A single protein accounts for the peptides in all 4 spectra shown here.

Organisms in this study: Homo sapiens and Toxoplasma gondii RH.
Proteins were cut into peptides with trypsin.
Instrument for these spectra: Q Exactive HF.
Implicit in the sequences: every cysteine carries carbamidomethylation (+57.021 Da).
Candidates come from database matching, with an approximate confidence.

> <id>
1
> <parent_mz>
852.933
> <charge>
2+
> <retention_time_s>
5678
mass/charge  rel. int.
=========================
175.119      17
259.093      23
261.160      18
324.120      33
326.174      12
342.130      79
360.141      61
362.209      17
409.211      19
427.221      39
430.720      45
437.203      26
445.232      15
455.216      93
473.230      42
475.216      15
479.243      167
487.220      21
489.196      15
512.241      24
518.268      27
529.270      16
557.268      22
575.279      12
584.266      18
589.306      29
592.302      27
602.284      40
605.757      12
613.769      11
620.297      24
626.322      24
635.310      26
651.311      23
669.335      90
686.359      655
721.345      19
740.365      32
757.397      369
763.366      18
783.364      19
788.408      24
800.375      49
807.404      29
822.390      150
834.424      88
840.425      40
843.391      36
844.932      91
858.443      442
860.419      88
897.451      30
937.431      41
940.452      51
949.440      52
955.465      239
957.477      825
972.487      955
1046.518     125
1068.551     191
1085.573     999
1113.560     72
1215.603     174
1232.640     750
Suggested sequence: EETLFLNTAPASGAQR
Confidence: confident
Fragment matches:
175.119 y1
518.268 y5
589.306 y6
686.359 y7
757.397 y8
858.443 y9
972.487 y10
1085.573 y11
1232.640 y12
788.408 y15^2+
259.093 b2
360.141 b3
473.230 b4
620.297 b5
669.335 y7-NH3
740.365 y8-NH3
955.465 y10-NH3
1068.551 y11-NH3
1215.603 y12-NH3
342.130 b3-H2O
455.216 b4-H2O
602.284 b5-H2O
445.232 a4
592.302 a5
261.160 internal-LF
362.209 internal-TLF

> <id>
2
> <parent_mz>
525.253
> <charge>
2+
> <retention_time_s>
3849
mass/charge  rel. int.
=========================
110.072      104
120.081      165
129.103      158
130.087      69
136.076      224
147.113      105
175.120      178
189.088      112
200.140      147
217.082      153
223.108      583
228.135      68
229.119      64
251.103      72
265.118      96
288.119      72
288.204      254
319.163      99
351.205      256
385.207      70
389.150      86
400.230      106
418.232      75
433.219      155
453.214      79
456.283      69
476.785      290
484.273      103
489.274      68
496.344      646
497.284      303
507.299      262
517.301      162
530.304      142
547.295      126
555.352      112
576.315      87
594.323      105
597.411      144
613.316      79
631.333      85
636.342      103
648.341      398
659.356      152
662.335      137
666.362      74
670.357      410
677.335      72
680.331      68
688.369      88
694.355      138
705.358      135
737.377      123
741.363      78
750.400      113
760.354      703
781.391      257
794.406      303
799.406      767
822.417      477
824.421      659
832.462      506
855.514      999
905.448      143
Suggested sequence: SYEYGVGFK
Confidence: confident
Fragment matches:
147.113 y1
351.205 y3
507.299 y5
670.357 y6
799.406 y7
251.103 b2
129.103 y1-H2O
130.087 y1-NH3
781.391 y7-H2O
223.108 a2
120.081 F immonium
136.076 Y immonium

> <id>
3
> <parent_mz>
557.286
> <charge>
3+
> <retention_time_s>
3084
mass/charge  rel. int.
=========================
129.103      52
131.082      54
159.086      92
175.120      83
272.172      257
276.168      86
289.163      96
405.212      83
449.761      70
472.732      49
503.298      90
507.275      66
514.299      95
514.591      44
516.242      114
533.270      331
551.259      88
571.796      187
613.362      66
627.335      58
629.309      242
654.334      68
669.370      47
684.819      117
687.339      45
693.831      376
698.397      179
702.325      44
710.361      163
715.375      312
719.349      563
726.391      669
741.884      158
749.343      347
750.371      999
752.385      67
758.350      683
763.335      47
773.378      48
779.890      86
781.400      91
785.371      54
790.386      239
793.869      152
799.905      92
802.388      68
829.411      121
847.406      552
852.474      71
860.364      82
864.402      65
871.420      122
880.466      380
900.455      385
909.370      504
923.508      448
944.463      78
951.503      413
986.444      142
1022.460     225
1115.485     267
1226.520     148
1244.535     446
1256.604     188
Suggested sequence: AVSRPTGGPGAWQETR
Confidence: confident
Fragment matches:
175.120 y1
276.168 y2
405.212 y3
533.270 y4
719.349 y5
790.386 y6
847.406 y7
944.463 y8
472.732 y8^2+
1256.604 y12
750.371 y14^2+
799.905 y15^2+
669.370 b7
726.391 b8
880.466 b10
951.503 b11
516.242 y4-NH3
702.325 y5-NH3
698.397 a8
852.474 a10
923.508 a11

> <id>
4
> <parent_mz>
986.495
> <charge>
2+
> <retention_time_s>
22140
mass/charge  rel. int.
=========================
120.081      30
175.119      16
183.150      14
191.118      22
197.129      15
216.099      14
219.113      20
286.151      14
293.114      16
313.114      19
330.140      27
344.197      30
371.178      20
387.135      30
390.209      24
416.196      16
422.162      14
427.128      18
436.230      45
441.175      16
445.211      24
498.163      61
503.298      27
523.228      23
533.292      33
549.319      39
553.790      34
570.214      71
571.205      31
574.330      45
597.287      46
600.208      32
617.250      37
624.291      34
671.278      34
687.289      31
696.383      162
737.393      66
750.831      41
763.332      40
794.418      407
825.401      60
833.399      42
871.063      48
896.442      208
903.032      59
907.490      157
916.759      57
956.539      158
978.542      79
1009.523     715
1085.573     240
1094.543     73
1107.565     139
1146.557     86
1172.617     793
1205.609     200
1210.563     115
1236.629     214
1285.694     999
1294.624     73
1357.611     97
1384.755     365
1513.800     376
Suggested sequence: ENSQEVLSEFLFIFGGR
Confidence: confident
Fragment matches:
175.119 y1
436.230 y4
549.319 y5
696.383 y6
956.539 y8
1085.573 y9
1172.617 y10
1285.694 y11
1384.755 y12
1513.800 y13
687.289 b6
313.114 b3-H2O
441.175 b4-H2O
570.214 b5-H2O
571.205 b5-NH3
216.099 a2
330.140 internal-NSQ
120.081 F immonium

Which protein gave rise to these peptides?
Corepressor complex CRC230 (BN1205_106750, A0A0F7V117, Toxoplasma gondii).